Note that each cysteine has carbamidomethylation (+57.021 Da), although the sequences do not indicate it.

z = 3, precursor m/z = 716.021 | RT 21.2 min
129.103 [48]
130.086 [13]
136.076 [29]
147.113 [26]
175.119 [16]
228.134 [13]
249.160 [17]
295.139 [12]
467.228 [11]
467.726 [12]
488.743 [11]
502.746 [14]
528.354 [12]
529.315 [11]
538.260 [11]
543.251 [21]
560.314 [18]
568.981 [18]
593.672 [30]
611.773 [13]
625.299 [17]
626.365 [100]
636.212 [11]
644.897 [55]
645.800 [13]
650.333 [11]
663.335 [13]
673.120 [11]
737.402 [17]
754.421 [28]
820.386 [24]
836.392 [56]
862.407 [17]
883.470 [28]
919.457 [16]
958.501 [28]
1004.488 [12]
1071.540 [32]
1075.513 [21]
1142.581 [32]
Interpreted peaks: 175.119 y1 +R; 529.315 y5; 626.365 y6 +P; 754.421 y7 +Q; 883.470 y8 +E; 1071.540 y10 +ST; 1142.581 y11 +A; 625.299 b6; 836.392 b8 +PN; 467.228 b9^2+ +P; 1004.488 b10 +A; 502.746 b10^2+; 1075.513 b11 +A; 538.260 b11^2+; 737.402 y7-17; 467.726 b9^2+ iso1
Plausible peptides:
#1 AVTTHDPNPAASTEQPSPLGR (0.99)
Modified residues: none
Chemical formula: C90H144N28O33
Calculated mass: 2145.0451 Da
Share of listed intensity explained: 47%
Bond coverage: 10 of 20
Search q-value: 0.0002

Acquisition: The proteins were cleaved with trypsin. Acquired on LTQ Orbitrap Elite with HCD.